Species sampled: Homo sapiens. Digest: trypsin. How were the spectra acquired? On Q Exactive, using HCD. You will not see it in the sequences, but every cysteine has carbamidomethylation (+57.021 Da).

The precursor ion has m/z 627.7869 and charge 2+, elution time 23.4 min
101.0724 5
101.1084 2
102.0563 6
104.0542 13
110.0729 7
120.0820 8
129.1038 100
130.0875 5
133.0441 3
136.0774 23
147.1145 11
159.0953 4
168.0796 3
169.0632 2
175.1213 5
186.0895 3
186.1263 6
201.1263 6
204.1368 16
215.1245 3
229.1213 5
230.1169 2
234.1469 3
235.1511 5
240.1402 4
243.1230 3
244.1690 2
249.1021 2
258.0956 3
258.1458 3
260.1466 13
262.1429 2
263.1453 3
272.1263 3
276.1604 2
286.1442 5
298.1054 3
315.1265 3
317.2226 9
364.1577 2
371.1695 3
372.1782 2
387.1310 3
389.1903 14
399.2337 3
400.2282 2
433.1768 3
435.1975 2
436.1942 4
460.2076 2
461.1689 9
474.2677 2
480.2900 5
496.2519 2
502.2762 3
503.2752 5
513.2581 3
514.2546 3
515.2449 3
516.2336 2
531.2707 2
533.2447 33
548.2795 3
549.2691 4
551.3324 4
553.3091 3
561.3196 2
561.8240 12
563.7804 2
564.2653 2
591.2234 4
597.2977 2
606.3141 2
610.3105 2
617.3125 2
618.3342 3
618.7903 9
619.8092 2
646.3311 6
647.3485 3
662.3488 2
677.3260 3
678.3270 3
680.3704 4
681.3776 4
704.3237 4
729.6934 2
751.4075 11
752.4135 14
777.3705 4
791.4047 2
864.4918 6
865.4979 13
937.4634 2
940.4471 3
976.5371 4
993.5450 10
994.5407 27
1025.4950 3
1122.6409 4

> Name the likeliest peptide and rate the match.
1) QGEYMIPCEK (high, 99%)

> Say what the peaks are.
mz,ion
101.0724,a1
101.1084,K immonium
102.0563,E immonium
104.0542,M immonium
129.1038,y1-H2O
130.0875,y1-NH3
133.0441,C(cam) immonium
136.0774,Y immonium
147.1145,y1
168.0796,b2-H2O
169.0632,b2-NH3
186.0895,b2
258.1458,y2-H2O
276.1604,y2
298.1054,b3-NH3
389.1903,y6^2
436.1942,y3
461.1689,b4-NH3
533.2447,y4
646.3311,y5
777.3705,y6